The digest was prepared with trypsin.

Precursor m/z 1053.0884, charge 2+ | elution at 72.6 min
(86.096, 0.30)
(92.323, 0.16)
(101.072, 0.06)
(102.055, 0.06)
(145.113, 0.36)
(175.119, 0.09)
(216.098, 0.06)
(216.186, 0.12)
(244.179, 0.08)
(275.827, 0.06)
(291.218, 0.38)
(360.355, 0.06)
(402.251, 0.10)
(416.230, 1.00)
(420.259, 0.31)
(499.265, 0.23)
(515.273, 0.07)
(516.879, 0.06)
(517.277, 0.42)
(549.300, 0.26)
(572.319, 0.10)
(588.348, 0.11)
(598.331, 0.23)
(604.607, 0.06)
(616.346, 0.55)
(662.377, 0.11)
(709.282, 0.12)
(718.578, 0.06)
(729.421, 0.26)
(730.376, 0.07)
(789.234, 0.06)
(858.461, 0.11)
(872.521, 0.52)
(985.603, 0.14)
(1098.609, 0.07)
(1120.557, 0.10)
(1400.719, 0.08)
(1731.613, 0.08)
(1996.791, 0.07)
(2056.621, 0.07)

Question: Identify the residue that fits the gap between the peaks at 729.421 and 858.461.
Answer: The match is glutamate (E): gap 129.040, residue mass 129.043.

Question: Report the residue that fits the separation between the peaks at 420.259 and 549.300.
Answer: Spacing 129.041 -> glutamate (E), residue mass 129.043.

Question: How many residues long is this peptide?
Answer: Its length is 16 residues.

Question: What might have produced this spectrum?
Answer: (+144.10)-VGDTVIEFDLPLLEEK(+144.10) (confidence 99%)

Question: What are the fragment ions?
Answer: 291.218 y1, 420.259 y2, 549.300 y3, 662.377 y4, 872.521 y6, 985.603 y7, 244.179 b1, 416.230 b3, 517.277 b4, 616.346 b5, 729.421 b6, 858.461 b7, 1120.557 b9, 402.251 y2-H2O, 499.265 b4-H2O, 598.331 b5-H2O, 216.186 a1, 588.348 a5, 86.096 Imm-L/I, 102.055 Imm-E

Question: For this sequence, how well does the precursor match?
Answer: We calculate m/z 1053.0846, so the error is +3.6 ppm.

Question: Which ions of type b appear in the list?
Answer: b1, b3, b4, b5, b6, b7 and b9.

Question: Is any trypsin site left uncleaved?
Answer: Zero.